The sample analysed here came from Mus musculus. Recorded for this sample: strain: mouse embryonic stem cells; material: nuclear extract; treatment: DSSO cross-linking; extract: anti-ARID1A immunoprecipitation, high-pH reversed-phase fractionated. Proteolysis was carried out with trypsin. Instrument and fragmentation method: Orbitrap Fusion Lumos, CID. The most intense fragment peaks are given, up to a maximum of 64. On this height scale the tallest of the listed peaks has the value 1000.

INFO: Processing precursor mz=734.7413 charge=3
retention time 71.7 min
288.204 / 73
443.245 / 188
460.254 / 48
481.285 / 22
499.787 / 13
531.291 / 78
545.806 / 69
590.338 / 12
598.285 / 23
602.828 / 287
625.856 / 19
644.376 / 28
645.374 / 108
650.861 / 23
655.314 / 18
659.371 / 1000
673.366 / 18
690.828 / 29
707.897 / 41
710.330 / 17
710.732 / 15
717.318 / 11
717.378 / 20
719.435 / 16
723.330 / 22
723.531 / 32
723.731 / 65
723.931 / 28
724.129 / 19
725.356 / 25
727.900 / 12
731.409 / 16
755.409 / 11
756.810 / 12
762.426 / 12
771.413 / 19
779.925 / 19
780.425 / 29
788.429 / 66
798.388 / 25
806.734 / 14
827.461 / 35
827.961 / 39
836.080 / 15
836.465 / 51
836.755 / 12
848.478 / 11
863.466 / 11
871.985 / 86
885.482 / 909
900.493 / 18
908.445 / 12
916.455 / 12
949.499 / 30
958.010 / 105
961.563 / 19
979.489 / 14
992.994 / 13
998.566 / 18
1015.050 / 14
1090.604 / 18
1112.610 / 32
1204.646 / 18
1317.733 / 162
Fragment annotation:
288.204  y2 +LR
460.254  y4 +GD
531.291  y5 +A
644.376  y6 +L
731.409  y7 +S
788.429  y8 +G
885.482  y9 +P
443.245  y9^2
998.566  y10 +L
499.787  y10^2
1112.610  y11 +N
673.366  y18^3
719.435  b6
848.478  b7 +E
961.563  b8 +L
481.285  b8^2
1090.604  b9 +E
545.806  b9^2
1204.646  b10 +N
602.828  b10^2
1317.733  b11 +L
659.371  b11^2
707.897  b12^2 +P
779.925  b14^2 +GS
836.465  b15^2 +L
871.985  b16^2 +A
900.493  b17^2 +G
958.010  b18^2 +D
650.861  b11-NH3^2
727.900  b13-NH3^2
827.461  b15-H2O^2
863.466  b16-NH3^2
949.499  b18-NH3^2
780.425  b14^2 13C
827.961  b15-H2O^2 13C
Top hit: IAHRIQELENLPGSLAGDLR (confidence 99%)
Modifications: none; Monoisotopic mass: 2201.1917 Da; Error: +4.7 ppm; Share of listed intensity explained: 85%; From protein: SWI/SNF-related matrix-associated actin-dependent regulator of chromatin subfamily A member 4 (Smarca4, Q3TKT4); Residues: 378-397; Protein's organism: Mus musculus